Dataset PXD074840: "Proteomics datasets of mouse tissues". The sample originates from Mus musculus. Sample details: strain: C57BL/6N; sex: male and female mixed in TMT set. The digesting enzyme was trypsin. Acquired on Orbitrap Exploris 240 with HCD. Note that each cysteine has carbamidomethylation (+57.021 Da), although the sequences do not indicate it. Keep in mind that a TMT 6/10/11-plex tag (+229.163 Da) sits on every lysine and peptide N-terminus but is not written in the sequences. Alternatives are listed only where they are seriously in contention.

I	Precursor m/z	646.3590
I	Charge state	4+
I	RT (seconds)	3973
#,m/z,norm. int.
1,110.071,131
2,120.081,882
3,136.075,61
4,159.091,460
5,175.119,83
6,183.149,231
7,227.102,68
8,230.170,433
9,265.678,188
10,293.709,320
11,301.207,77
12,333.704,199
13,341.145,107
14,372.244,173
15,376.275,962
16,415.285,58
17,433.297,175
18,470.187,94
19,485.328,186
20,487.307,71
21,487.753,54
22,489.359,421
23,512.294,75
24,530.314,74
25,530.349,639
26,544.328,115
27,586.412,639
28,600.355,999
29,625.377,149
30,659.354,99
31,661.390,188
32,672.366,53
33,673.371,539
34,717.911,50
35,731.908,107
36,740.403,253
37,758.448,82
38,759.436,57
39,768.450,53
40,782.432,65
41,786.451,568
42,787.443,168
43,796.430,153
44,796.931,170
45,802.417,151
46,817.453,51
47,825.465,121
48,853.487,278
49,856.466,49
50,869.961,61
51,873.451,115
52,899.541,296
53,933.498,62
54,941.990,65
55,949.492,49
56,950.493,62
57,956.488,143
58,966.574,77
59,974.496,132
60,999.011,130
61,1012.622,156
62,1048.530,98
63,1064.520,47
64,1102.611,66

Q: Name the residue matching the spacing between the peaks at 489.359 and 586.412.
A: Spacing 97.053 -> proline (P), residue mass 97.053.

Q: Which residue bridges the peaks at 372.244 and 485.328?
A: Difference 113.084, in line with leucine or isoleucine (L/I) (residue mass 113.084).

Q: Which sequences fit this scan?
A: AAIDWFDGKEFSGNPIK, probability 0.99

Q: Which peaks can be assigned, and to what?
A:
immonium F 120.081
immonium W 159.091
intact tag 230.170
y3++ 293.709
b1 301.207
b2 372.244
y1 376.275
int(GK) 415.285
b3 485.328
int(KE) 487.307
y2 489.359
int(DGK) 530.314
int(GKE) 544.328
y3 586.412
b4 600.355
int(DGKE) 659.354
b9++ 731.908
y10-NH3++ 759.436
b10++ 796.430
b10++ isotope 796.931
y11++ 825.465
b11++ 869.961
b6 933.498
b13++ 941.990
b14++ 999.011
b7 1048.530
y8-H2O 1102.611

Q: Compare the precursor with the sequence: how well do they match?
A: Calc. m/z 646.3610, error -3.1 ppm.

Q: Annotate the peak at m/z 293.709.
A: m/z: 293.709 | Ion: y3++ | Description: the last 3 residues (PIK), charge 2+

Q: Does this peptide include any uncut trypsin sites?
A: Count: 1. Location: after K9.

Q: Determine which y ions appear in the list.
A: y1, y2, y3 and y11.